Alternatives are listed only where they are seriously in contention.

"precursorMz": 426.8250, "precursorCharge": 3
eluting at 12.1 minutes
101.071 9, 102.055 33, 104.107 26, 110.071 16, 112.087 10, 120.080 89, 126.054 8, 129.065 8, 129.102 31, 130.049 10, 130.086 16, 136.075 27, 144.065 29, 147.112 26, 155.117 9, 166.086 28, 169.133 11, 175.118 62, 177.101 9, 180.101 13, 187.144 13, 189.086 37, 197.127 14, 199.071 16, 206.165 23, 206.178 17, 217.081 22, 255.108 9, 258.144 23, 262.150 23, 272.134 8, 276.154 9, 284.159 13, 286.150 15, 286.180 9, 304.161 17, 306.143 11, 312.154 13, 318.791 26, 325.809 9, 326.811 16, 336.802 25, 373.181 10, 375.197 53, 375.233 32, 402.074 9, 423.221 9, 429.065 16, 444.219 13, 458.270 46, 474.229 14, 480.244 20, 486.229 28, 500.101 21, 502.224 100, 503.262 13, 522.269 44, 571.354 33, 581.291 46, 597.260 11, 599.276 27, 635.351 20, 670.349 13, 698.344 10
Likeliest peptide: VM[+15.9949]EAFEQAER with an iron(III) ion in place of three protons (+52.911 Da) (unlocalised)
Match probability: 90%
Close rivals: none found
Protein's organism: Mus musculus
Peak labels: 101.071 = Q immonium, 102.055 = E immonium, 112.087 = R-NH3 immonium, 120.080 = F immonium, 175.118 = y1, 286.150 = y2-H2O, 304.161 = y2, 375.197 = y3, 429.065 = b3, 486.229 = y4-NH3, 500.101 = b4, 503.262 = y4

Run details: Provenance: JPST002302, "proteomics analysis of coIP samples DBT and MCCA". Source organism: Mus musculus. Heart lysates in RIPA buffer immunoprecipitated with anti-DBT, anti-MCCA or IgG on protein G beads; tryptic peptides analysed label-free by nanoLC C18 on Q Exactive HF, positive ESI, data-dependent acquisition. The sample was digested using trypsin. The technique used to fragment the peptides was HCD.